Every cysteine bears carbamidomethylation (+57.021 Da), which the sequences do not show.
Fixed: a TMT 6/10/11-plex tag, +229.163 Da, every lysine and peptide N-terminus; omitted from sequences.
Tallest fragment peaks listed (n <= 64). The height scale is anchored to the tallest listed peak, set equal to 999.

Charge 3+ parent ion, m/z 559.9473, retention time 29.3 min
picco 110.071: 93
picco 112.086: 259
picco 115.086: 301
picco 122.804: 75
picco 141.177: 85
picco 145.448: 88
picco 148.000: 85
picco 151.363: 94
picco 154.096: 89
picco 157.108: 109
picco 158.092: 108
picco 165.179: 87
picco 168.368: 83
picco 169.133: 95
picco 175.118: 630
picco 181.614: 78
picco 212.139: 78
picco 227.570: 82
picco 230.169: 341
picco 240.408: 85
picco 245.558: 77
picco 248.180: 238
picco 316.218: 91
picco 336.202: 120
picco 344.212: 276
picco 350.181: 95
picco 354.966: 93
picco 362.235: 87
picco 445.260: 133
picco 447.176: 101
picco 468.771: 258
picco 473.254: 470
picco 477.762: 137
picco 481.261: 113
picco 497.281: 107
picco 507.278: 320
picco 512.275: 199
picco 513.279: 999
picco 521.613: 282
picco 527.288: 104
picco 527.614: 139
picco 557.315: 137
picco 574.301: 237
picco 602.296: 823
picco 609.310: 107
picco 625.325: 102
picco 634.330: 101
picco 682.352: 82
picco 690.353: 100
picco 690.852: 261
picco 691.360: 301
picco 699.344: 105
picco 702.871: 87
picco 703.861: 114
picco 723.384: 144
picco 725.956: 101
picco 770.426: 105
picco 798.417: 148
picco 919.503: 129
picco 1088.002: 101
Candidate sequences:
  NEEPVRS(ph)PERR (prob. 99%)
Modified residues: phosphorylation on S7 | Mass error: +0.1 ppm | Share of listed intensity explained: 42% | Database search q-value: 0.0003 | From protein: SWI/SNF complex subunit SMARCC1 (SMARCC1, Q92922) | Protein positions: 304-314 | Taxon: Homo sapiens | Order not shown by the fragments: P8-R10
Matched peaks:
picco 110.071: 93 (?)
picco 112.086: 259 (immonium R-17)
picco 115.086: 301 (?)
picco 122.804: 75 (?)
picco 141.177: 85 (?)
picco 145.448: 88 (?)
picco 148.000: 85 (?)
picco 151.363: 94 (?)
picco 154.096: 89 (?)
picco 157.108: 109 (y_1-18)
picco 158.092: 108 (y_1-17)
picco 165.179: 87 (?)
picco 168.368: 83 (?)
picco 169.133: 95 (?)
picco 175.118: 630 (y_1)
picco 181.614: 78 (?)
picco 212.139: 78 (?)
picco 227.570: 82 (?)
picco 230.169: 341 (tag ion)
picco 240.408: 85 (?)
picco 245.558: 77 (?)
picco 248.180: 238 (?)
picco 316.218: 91 (a_1)
picco 336.202: 120 (?)
picco 344.212: 276 (b_1)
picco 350.181: 95 (?)
picco 354.966: 93 (?)
picco 362.235: 87 (?)
picco 445.260: 133 (a_2)
picco 447.176: 101 (?)
picco 468.771: 258 (?)
picco 473.254: 470 (b_2)
picco 477.762: 137 (b_6^2+)
picco 481.261: 113 (?)
picco 497.281: 107 (?)
picco 507.278: 320 (?)
picco 512.275: 199 (b_7-98^2+)
picco 513.279: 999 (?)
picco 521.613: 282 (?)
picco 527.288: 104 (p-98^3+)
picco 527.614: 139 (?)
picco 557.315: 137 (y_4)
picco 574.301: 237 (a_3)
picco 602.296: 823 (b_3)
picco 609.310: 107 (?)
picco 625.325: 102 (b_9-98^2+)
picco 634.330: 101 (?)
picco 682.352: 82 (?)
picco 690.353: 100 (?)
picco 690.852: 261 (?)
picco 691.360: 301 (?)
picco 699.344: 105 (b_4)
picco 702.871: 87 (?)
picco 703.861: 114 (?)
picco 723.384: 144 (?)
picco 725.956: 101 (?)
picco 770.426: 105 (a_5)
picco 798.417: 148 (b_5)
picco 919.503: 129 (?)
picco 1088.002: 101 (?)

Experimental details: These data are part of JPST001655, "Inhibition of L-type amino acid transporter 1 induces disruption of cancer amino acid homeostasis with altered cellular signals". Sample source (organism): Homo sapiens. Recorded for this sample: material: biliary tract cancer cells; strain: KKU-100; time: 30 min; extract: Fe(III)-IMAC phosphopeptide enrichment. The digest was prepared with trypsin. The instrument was Q Exactive.